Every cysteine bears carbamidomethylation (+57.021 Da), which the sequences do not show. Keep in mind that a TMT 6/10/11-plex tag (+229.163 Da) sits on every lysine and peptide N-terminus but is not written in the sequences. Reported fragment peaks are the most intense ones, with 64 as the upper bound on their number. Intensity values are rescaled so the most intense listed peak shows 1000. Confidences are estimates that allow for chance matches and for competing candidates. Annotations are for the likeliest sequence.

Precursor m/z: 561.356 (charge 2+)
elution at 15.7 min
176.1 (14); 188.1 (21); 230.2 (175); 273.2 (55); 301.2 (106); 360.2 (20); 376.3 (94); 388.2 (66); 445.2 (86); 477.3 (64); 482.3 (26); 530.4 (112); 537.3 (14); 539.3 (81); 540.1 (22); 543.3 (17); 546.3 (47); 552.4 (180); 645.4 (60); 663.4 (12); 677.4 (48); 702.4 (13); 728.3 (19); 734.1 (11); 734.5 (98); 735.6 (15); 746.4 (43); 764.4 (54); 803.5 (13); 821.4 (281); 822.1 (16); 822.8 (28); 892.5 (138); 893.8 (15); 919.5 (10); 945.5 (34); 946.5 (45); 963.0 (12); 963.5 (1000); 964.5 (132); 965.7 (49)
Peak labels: [(376.3, "y1 +K"), (477.3, "y2 +T"), (677.4, "y4 +LS"), (734.5, "y5 +G"), (821.4, "y6 +S"), (301.2, "b1 +A"), (388.2, "b2 +S"), (445.2, "b3 +G"), (645.4, "b5 +LS"), (746.4, "b6 +T"), (546.3, "y3-H2O"), (803.5, "y6-H2O"), (728.3, "b6-H2O"), (273.2, "a1"), (360.2, "a2"), (530.4, "a4"), (552.4, "p-H2O(2+)"), (735.6, "y5 M+1")]
Proposed sequence: ASGLSTK (confidence 99%)
Modifications: only the fixed ones
Calculated monoisotopic mass: 1120.6858 Da
Intensity explained: 42%
Backbone bonds with an ion: 5 of 6

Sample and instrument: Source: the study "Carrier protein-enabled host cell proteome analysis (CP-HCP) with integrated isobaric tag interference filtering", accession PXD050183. The sample was prepared from Escherichia coli. Sample conditions: strain: DH5-alpha; material: cell lysate digest; medium: LB broth. The enzyme used for digestion was trypsin. How were the spectra acquired? On Orbitrap Fusion, using CID. Fragment masses are of low resolution, good to about 0.5 m/z.